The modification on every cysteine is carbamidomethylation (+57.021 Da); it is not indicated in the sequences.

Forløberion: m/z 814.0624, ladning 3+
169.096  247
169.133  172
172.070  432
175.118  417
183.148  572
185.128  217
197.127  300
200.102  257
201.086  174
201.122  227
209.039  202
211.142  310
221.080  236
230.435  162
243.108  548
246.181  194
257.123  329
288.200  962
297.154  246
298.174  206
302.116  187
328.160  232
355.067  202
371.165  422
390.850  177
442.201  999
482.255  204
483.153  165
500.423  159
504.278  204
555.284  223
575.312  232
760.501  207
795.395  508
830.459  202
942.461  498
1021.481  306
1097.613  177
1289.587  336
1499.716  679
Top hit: (+43.01)-AGAQAIEASVPLSEMFGYATDLR
How sure: 90%
Formula: C106H166N28O36S
Monoisotopic mass: 2439.1740 Da
Mass error: -3.5 ppm
Source protein: Elongation factor G (fusA, A0A0K2G9I2)
Protein positions: 637-659
Taxon: Nitrospira moscoviensis
Measured neutral mass: 2439.165 Da
Fragment assignments: 169.133 = int(VP-28), 172.070 = b(2), 175.118 = y(1), 183.148 = int(PL-28), 185.128 = int(AI), 197.127 = int(VP), 200.102 = int(AQ), 201.086 = int(EA), 201.122 = int(LS), 211.142 = int(PL), 243.108 = b(3), 257.123 = int(GAQ), 288.200 = y(2), 298.174 = int(PLS), 328.160 = int(GAQA), 371.165 = b(4), 442.201 = b(5), 504.278 = y(4), 555.284 = b(6), 575.312 = y(5), 795.395 = y(7), 942.461 = y(8), 1021.481 = b(11)-17, 1289.587 = y(11), 1499.716 = y(13)

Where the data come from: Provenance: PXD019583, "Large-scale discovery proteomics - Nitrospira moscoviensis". Organism of origin: Nitrospira moscoviensis. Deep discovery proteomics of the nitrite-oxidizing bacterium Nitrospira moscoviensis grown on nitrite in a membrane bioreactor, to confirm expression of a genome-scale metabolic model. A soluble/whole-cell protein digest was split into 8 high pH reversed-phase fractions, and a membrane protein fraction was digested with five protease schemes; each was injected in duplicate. The sample: run type: fraction series; strain: M-1; genome: NZ_CP011801.1; material: cells; medium: NOB mineral salts medium with nitrite; setting: membrane bioreactor, steady state; extract: soluble protein fraction, high pH reversed-phase fractionated; fraction: high pH fraction 6. Enzymatic digestion was performed using trypsin. For these measurements the instrument was Q Exactive.